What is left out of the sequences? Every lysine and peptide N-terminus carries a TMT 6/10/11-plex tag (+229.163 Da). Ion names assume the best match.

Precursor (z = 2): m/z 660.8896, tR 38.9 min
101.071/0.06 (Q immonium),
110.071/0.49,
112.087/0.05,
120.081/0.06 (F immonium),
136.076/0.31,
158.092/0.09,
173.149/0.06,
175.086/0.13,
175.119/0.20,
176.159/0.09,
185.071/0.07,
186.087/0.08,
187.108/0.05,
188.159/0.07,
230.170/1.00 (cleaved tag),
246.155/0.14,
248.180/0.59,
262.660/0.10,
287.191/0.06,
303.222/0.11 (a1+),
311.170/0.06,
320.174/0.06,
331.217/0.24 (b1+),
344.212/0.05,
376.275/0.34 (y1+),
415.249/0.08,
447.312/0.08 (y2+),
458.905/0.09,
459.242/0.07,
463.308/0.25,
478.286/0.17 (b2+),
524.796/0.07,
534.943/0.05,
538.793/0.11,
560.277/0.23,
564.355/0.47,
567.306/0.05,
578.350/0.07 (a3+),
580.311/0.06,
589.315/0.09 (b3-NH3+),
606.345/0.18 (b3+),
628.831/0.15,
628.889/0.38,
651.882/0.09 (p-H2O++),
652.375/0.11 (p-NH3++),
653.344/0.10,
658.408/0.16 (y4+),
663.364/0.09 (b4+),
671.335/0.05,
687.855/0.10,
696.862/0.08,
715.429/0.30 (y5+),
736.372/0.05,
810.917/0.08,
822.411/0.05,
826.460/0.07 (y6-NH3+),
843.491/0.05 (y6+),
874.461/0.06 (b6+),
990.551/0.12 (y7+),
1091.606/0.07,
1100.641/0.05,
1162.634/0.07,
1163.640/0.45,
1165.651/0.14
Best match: TFQGPNAK, very strong, 99%
Modifications: only the fixed ones
Elemental formula: C54[13C]8H99N13[15N]2O16
Monoisotopic mass: 1319.7603 Da
Mass error: +3.3 ppm
Share of listed intensity explained: 36%
Bond coverage: 6 of 7
From protein: GPI anchored micronemal antigen (gama, A0A193PDU9)
Location: 631-638
Organism: Plasmodium falciparum
Termini: one end was not made by the enzyme
Residues whose order the peaks leave open: P5-N6

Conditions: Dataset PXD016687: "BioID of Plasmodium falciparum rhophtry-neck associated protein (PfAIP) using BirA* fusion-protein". The analysed material came from Plasmodium falciparum. The protein sample was treated with trypsin for digestion.